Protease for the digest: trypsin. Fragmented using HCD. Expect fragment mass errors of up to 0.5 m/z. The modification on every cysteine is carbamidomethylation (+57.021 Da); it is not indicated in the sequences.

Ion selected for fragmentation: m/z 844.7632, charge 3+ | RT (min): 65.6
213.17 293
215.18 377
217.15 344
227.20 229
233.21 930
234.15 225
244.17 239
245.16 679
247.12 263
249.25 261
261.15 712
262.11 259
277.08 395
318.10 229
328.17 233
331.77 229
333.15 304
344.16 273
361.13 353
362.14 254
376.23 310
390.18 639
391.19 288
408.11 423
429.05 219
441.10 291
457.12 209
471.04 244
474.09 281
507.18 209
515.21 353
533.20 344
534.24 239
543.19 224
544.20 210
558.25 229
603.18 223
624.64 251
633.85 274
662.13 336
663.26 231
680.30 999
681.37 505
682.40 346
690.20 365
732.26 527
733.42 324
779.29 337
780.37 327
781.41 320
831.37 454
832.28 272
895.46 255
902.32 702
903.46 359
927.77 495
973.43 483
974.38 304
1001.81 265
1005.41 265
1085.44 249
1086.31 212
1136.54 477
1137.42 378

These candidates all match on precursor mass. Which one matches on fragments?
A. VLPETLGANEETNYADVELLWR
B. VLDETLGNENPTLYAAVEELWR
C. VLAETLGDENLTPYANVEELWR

The peptide is VLDETLGNENPTLYAAVEELWR (B). Matched b and y ions by option: 8 for A, 14 for B and 6 for C.

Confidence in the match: 99%
Peak annotations:
b2 213.17
b3 328.17
y2-NH3 344.16
y2 361.13
b4 457.12
y3 474.09
b10²⁺ 543.19
b5 558.25
y4 603.18
y5 732.26
y5+i 733.42
y6 831.37
y6+i 832.28
y7 902.32
y7+i 903.46
y8 973.43
y8+i 974.38
b10 1085.44
b10+i 1086.31
y9 1136.54
y9+i 1137.42